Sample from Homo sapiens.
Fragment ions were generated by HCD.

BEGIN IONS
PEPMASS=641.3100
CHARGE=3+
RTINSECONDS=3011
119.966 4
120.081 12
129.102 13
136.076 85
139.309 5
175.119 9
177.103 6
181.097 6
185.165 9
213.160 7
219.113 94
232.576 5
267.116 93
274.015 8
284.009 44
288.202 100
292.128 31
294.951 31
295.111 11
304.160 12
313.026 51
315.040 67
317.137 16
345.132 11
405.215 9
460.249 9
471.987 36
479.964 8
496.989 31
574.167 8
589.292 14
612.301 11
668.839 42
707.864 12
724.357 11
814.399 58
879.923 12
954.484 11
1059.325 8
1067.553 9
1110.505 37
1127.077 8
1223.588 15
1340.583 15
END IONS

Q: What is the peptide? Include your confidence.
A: YMYQLLDDYKEGDLR
Confidence: 90%

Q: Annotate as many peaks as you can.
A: 136.076 -> imm. Y, 175.119 -> y1, 267.116 -> a2, 288.202 -> y2, 292.128 -> internal-YQ, 295.111 -> b2, 405.215 -> internal-YQL, 460.249 -> y4, 589.292 -> y5, 612.301 -> y10++, 668.839 -> y11++, 724.357 -> y12-NH3++, 814.399 -> y13++, 879.923 -> y14++, 1110.505 -> y9, 1223.588 -> y10

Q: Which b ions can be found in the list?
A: b2.

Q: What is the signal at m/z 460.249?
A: At m/z 460.249: y4, corresponding to the last 4 residues (GDLR), charge 1+.

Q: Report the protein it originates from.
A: Spindlin-2A (SPIN2A, Q99865), residues 173 to 187; number of other genes with the same peptide: 2.